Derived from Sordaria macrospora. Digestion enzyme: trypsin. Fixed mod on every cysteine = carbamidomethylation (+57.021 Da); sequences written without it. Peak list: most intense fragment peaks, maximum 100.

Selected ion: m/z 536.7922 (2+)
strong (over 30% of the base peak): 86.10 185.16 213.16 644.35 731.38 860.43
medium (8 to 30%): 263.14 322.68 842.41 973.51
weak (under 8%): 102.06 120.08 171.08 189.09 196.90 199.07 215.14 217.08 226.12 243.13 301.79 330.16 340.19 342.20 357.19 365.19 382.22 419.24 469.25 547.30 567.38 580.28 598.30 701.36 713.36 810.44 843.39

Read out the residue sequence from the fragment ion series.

Neutral mass 1071.570 Da (precursor m/z 536.7922, 2+).

The y series goes from the C-terminus, and its starting value is water plus a proton (19.018):
y2 263.14: +244.12 = a gap consistent with F + P, or L/I + M
y3 419.24: +156.10 = R
y4 547.30: +128.06 = Q
y5 644.35: +97.05 = P
y6 731.38: +87.03 = S
y7 860.43: +129.05 = E
y8 973.51: +113.08 = L/I
The last y ion falls 99.07 short of MH+, which corresponds to V

The b series is read from the N-terminus and starts from a proton (1.007):
b2 213.16: +212.15 = a gap consistent with L/I + V
b3 342.20: +129.04 = E
b 810.44: +468.24 = an unresolved gap
Whole peptide (MH+, less water) minus the last b ion: 244.13 = a gap consistent with F + P, or L/I + M

Putting the steps together: VLESPQR<244.12>. This is not a full sequence. Mass does not tell L from I, so L stands for either.

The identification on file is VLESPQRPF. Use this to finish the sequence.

PF accounts for the 244.12 gap (calc. 244.121).
Whole peptide: calculated 1071.571 Da, measured 1071.570.

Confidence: 99%
Fragment matches: [(86.10, "imm(L/I)"), (102.06, "imm(E)"), (120.08, "imm(F)"), (185.16, "a2"), (189.09, "internal ES-CO"), (199.07, "internal ES-H2O"), (213.16, "b2"), (215.14, "internal LE-CO"), (217.08, "internal ES"), (226.12, "internal PQ"), (243.13, "internal LE"), (263.14, "y2"), (322.68, "y5++"), (330.16, "internal LES"), (342.20, "b3"), (357.19, "y6-H2O++"), (382.22, "internal PQR"), (419.24, "y3"), (469.25, "internal SPQR"), (547.30, "y4"), (644.35, "y5"), (731.38, "y6"), (810.44, "b7"), (842.41, "y7-H2O"), (843.39, "y7-NH3"), (860.43, "y7"), (973.51, "y8")]